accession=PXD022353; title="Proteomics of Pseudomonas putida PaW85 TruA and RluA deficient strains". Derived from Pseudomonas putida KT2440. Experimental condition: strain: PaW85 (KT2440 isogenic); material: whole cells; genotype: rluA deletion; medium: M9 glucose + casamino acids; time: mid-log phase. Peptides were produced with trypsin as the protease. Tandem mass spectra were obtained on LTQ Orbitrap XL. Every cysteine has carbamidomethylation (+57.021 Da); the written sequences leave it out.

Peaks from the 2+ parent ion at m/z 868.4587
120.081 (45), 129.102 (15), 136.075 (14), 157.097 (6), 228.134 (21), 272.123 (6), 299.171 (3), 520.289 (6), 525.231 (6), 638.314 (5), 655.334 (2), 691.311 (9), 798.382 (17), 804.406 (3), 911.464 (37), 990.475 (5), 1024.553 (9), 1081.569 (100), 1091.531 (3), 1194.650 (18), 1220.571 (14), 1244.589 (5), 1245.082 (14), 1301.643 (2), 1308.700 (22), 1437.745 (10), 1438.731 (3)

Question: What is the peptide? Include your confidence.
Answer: GVAAENIGIIYDTLMR
Est. probability: 0.99

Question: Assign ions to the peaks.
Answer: 520.289 [y4] | 798.382 [y6] | 911.464 [y7] | 1024.553 [y8] | 1081.569 [y9] | 1194.650 [y10] | 1308.700 [y11] | 1437.745 [y12] | 157.097 [b2] | 228.134 [b3] | 299.171 [b4] | 655.334 [b7] | 525.231 [b6-NH3] | 638.314 [b7-NH3] | 129.102 [a2] | 272.123 [int. AAE] | 136.075 [Y immonium]

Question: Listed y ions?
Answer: y4, y6, y7, y8, y9, y10, y11 and y12.

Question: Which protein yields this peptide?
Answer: Microcin C transporter-periplasmic binding protein (yejA, Q88FF0), residues 78 to 93.